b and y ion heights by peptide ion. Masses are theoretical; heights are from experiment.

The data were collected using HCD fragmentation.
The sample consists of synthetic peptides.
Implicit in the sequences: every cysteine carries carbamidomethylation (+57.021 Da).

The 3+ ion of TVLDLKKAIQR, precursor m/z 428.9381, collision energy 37
* 175.119 -> 0.269 [y1];
* 201.123 -> 0.303 [b2];
* 303.178 -> 0.057 [y2];
* 308.200 -> 0.030 [y5++];
* 372.248 -> 0.190 [y6++];
* 416.262 -> 0.131 [y3];
* 428.790 -> 0.198 [y7++];
* 486.303 -> 0.164 [y8++];
* 487.299 -> 0.663 [y4];
* 542.846 -> 0.197 [y9++];
* 592.380 -> 0.031 [y10++];
* 615.394 -> 1.000 [y5];
* 743.489 -> 0.301 [y6];
* 856.573 -> 0.102 [y7];
* 971.600 -> 0.098 [y8]

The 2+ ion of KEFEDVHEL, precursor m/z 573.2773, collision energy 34
* 132.102 -> 0.174 [y1];
* 258.145 -> 0.185 [b2];
* 261.145 -> 0.068 [y2];
* 398.203 -> 1.000 [y3];
* 405.213 -> 0.082 [b3];
* 443.209 -> 0.595 [b7++];
* 497.272 -> 0.306 [y4];
* 507.730 -> 0.297 [b8++];
* 534.256 -> 0.063 [b4];
* 612.299 -> 0.127 [y5];
* 649.283 -> 0.256 [b5];
* 741.341 -> 0.142 [y6];
* 748.351 -> 0.598 [b6];
* 885.410 -> 0.177 [b7];
* 888.410 -> 0.351 [y7];
* 1017.452 -> 0.198 [y8]

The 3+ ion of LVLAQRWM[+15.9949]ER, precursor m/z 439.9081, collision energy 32
* 175.119 -> 0.252 [y1];
* 213.160 -> 0.216 [b2];
* 304.162 -> 0.026 [y2];
* 326.244 -> 0.008 [b3];
* 341.224 -> 0.008 [b6++];
* 397.192 -> 0.015 [y5++];
* 451.197 -> 0.011 [y3];
* 461.222 -> 0.054 [y6++];
* 496.740 -> 0.252 [y7++];
* 507.781 -> 0.010 [b8++];
* 553.282 -> 1.000 [y8++];
* 602.816 -> 0.222 [y9++];
* 637.276 -> 0.028 [y4]